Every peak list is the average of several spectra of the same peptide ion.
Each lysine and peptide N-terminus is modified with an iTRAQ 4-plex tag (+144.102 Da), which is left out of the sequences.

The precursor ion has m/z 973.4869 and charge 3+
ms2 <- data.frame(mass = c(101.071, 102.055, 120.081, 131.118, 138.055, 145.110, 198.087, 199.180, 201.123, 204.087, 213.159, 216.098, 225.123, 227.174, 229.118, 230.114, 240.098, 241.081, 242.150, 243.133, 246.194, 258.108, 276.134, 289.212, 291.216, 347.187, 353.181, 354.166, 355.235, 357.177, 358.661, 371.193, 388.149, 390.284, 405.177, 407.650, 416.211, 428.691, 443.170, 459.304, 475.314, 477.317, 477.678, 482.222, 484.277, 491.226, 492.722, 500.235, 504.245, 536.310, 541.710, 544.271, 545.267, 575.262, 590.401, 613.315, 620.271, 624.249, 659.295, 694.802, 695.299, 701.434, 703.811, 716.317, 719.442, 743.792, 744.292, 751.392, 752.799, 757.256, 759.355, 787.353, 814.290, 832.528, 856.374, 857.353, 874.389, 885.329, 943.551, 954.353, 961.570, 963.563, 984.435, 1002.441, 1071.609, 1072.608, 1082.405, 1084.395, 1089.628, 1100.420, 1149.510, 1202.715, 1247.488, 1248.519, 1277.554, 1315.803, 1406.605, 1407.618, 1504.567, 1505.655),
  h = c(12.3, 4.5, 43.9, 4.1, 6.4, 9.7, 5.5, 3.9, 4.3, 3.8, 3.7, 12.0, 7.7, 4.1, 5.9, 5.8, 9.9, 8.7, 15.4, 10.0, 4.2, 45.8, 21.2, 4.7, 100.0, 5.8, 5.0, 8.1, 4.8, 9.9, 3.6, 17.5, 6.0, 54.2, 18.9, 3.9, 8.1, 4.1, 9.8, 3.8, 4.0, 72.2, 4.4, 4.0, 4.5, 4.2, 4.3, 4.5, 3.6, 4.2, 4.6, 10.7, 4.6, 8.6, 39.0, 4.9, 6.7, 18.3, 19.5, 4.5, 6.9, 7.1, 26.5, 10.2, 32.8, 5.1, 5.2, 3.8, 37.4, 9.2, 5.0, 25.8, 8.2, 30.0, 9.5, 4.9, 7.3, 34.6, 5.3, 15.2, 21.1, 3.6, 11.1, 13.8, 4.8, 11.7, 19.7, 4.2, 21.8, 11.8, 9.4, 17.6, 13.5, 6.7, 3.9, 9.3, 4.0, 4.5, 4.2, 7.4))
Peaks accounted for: y1 (291.216), y2 (390.284), y3 (477.317), y4 (590.401), y5 (719.442), y6 (832.528), y7 (961.570), y8 (1089.628), y9 (1202.715), y10 (1315.803), b2 (347.187), b6 (814.290), b7 (885.329), b9 (1100.420), b10 (1247.488), y3-H2O (459.304), y5-H2O (701.434), y7-H2O (943.551), y8-H2O (1071.609), y8-NH3 (1072.608), y8-H2O++ (536.310), b3-H3PO4 (416.211), b4-H3PO4 (544.271), b5-H3PO4 (659.295), b6-H3PO4 (716.317), b7-H3PO4 (787.353), b8-H3PO4 (874.389), b8-H2O (954.353), b9-H3PO4 (1002.441), b9-H2O (1082.405), b10-H3PO4 (1149.510), b12-H3PO4 (1406.605), int SQ-H2O (198.087), int IL-CO (199.180), int LS (201.123), int VI (213.159), int SQ (216.098), int EL-H2O (225.123), int IL (227.174), int EV (229.118), int QE-CO (230.114), int QE-H2O (240.098), int LQ (242.150), int EL (243.133), int QE (258.108), int QF (276.134), int LQE-H2O (353.181), int ILQ (355.235), int QEV (357.177), int LQE (371.193), int FQE (405.177), int ILQE (484.277), int SQFQ (491.226), int QELE (500.235), int FQEV (504.245), Q immonium (101.071), E immonium (102.055), F immonium (120.081), cleaved tag (145.110), b4-H3PO4 isotope (545.267), b12-H3PO4 isotope (1407.618)
Suggested sequence: AMS[Phospho]QDGASQFQEVILQELELSVK
Match confidence: confident, 99%
PTMs: phosphorylation on S3 | Order not fixed by the main ion series: A1-M2, S3-G6, S8-Q9, Q11-V13

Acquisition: The specimen is from Mus musculus. The data were collected using HCD fragmentation.